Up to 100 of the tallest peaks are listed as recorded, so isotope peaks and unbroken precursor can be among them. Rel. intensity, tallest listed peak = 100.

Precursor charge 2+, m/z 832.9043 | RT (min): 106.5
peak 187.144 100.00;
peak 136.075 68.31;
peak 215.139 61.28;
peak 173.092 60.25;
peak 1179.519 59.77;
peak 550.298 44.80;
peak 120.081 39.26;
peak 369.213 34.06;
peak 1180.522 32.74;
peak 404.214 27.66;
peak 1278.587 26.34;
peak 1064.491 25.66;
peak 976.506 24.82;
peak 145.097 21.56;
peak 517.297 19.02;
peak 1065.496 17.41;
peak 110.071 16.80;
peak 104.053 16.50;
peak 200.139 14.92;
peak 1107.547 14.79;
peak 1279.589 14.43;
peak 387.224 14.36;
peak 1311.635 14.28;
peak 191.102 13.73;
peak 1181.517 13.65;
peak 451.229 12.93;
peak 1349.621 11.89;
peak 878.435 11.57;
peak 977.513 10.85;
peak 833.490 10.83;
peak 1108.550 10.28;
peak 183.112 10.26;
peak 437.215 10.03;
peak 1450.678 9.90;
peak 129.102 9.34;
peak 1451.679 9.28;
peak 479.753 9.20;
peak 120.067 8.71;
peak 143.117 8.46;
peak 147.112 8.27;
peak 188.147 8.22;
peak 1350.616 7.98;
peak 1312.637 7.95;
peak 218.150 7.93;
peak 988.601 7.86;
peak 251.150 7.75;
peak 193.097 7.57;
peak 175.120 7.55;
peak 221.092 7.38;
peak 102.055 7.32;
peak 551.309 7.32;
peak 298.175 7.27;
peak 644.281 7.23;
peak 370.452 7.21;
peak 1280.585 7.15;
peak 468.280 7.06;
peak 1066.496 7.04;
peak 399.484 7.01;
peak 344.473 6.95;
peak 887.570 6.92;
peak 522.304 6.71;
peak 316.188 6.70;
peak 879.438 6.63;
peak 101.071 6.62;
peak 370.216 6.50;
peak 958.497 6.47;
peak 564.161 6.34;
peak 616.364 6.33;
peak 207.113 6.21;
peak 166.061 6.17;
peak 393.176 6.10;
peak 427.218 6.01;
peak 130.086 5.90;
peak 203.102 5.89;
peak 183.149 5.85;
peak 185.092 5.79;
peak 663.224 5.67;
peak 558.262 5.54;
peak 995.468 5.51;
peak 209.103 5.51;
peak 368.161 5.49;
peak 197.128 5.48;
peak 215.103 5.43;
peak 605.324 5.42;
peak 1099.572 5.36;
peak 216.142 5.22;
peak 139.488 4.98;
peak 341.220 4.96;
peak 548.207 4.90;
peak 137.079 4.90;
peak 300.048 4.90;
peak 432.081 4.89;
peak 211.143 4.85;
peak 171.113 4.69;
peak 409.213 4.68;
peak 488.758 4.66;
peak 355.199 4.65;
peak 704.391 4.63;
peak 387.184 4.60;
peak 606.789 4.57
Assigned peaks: -
Call: no confident match

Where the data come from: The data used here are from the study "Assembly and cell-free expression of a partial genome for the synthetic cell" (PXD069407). Experimental condition: material: cell-free expression reaction (PURE system); time: 16 h at 37 °C; extract: tryptic digest. Proteolysis: trypsin. MS instrument: Q Exactive.